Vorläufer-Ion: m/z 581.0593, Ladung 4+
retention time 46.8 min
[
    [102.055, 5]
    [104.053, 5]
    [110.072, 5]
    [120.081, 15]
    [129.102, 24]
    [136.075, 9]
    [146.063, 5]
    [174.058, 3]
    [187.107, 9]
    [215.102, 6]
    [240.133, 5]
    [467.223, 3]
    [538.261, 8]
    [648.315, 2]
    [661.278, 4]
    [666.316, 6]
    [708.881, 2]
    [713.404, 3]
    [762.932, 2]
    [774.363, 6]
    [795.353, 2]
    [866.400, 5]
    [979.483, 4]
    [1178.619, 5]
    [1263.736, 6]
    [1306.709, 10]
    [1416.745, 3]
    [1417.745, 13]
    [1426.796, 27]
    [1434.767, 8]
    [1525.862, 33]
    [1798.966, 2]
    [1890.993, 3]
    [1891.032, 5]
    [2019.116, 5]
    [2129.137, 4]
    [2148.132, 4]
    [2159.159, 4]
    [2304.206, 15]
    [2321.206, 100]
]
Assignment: (ac)-MEKTELIQKAKLAEQAERY
Confidence in the match: 99%
Next best: none close
Mods: acetylation on the N-terminus; Share of listed intensity explained: 56%; Cleavages seen: 14 of 18; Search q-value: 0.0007; Observed mass: 2320.208 Da; Order not fixed by the main ion series: T4-E5, A10-K11, E17-Y19
Identified fragments:
  102.06 immonium E
  104.05 immonium M
  136.08 immonium Y
  146.06 a_1
  174.06 b_1
  467.22 y_3
  538.26 y_4
  648.32 y_5-H2O
  661.28 b_5
  666.32 y_5
  708.88 y_12-H2O++
  774.36 b_6
  795.35 y_6
  866.40 y_7
  979.48 y_8
  1178.62 y_10
  1306.71 y_11
  1416.75 y_12-H2O
  1417.75 y_12-NH3
  1434.77 y_12
  1891.03 y_16
  2019.12 y_17
  2321.21 p

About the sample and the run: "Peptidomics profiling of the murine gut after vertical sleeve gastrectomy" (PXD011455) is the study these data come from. Origin (species): Mus musculus. The sample: extract: 80% acetonitrile supernatant, HLB solid phase extraction, reduced and alkylated peptides. Undigested sample; no protease applied. The measurements were made on Q Exactive.